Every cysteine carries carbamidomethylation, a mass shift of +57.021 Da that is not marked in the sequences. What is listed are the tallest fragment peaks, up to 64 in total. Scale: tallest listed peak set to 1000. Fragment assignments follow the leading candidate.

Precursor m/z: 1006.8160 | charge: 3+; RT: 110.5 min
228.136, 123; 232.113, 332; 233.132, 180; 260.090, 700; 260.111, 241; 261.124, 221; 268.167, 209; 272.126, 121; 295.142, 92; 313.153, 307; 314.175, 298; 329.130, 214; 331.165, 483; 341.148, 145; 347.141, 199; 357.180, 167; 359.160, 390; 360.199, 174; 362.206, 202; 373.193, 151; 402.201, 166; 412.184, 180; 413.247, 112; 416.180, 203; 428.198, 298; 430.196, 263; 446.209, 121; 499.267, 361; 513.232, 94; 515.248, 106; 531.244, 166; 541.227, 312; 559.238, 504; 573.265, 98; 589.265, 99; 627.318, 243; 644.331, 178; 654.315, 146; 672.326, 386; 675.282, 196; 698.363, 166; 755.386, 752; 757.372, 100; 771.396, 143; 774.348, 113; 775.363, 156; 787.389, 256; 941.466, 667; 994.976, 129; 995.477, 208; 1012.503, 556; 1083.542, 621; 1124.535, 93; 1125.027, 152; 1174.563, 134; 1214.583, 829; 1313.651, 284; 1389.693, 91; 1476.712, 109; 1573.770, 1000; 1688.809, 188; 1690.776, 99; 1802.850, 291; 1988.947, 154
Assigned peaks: 362.206 -> y3 +NTK, 499.267 -> y4 +H, 698.363 -> y6 +AQ, 755.386 -> y7 +G, 941.466 -> y8 +W, 1012.503 -> y9 +A, 1083.542 -> y10 +A, 1214.583 -> y11 +M, 1313.651 -> y12 +V, 1476.712 -> y13 +Y, 1573.770 -> y14 +P, 787.389 -> y14++, 1688.809 -> y15 +D, 1802.850 -> y16 +N, 1988.947 -> y18 +SV, 994.976 -> y18++, 1124.535 -> y20++ +CV, 260.090 -> b3 +SDG, 359.160 -> b4 +V, 430.196 -> b5 +A, 559.238 -> b6 +E, 672.326 -> b7 +I, 771.396 -> b8 +V, 995.477 -> y9-NH3, 341.148 -> b4-H2O, 412.184 -> b5-H2O, 541.227 -> b6-H2O, 654.315 -> b7-H2O, 331.165 -> a4, 402.201 -> a5, 531.244 -> a6, 644.331 -> a7, 228.136 -> int GVA, 233.132 -> int PY-CO, 261.124 -> int PY, 272.126 -> int DGV, 314.175 -> int AEI, 329.130 -> int CVS-H2O, 347.141 -> int CVS, 357.180 -> int GVAE, 373.193 -> int IVC, 416.180 -> int SVND, 446.209 -> int VCVS, 1125.027 -> y20++ isotope
First choice: SDGVAEIVCVSVNDPYVMAAWGAQHNTK [high]
PTMs: only the fixed ones; Chemical formula: C130H200N36O43S2; Error: +8.3 ppm; Matched intensity: 80%; Cleavages seen: 20 of 27; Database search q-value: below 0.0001; Precursor neutral mass: 3017.426 Da; Order taken from the database: S1-G3, C9-V10, S11-V12, A23-Q24, N26-K28

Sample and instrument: Sampled organism(s): Bombyx mori. Sample details: material: whole animal; time: egg, freshly laid (white); stage: egg. The peptides come from proteins digested with trypsin. MS/MS on Orbitrap Exploris 480, fragmentation by HCD.